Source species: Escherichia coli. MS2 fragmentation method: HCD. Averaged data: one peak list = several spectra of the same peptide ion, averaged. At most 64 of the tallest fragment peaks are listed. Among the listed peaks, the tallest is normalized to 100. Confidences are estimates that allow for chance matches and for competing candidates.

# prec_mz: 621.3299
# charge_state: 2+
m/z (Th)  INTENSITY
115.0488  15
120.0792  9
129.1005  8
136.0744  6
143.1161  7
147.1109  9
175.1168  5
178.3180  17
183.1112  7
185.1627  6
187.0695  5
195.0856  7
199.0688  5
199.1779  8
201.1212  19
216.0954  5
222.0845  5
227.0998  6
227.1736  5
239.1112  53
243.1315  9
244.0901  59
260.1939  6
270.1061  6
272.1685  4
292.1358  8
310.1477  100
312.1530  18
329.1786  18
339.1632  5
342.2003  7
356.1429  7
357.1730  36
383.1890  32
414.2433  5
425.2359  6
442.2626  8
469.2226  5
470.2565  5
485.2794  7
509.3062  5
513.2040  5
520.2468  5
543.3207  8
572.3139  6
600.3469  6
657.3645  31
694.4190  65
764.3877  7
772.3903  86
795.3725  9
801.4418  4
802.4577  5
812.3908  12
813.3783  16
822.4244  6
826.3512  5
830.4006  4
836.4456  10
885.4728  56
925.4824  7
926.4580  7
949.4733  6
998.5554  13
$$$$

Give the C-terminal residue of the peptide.
K (lysine).

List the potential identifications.
GGELIDGGPWLK, probability 99%

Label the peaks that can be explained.
115.0488 b2
129.1005 y1-H2O
147.1109 y1
216.0954 a3
244.0901 b3
260.1939 y2
329.1786 a4
339.1632 b4-H2O
342.2003 int(LID)
357.1730 b4
442.2626 a5
470.2565 b5
543.3207 y4
600.3469 y5
657.3645 y6
772.3903 y7
885.4728 y8
998.5554 y9

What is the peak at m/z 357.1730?
m/z 357.1730 is due to b4, that is, the first 4 residues (GGEL), charge 1+.

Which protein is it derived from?
Isocitrate dehydrogenase [NADP] (icd, P08200), residues 254 to 265.

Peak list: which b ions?
b2, b3, b4 and b5.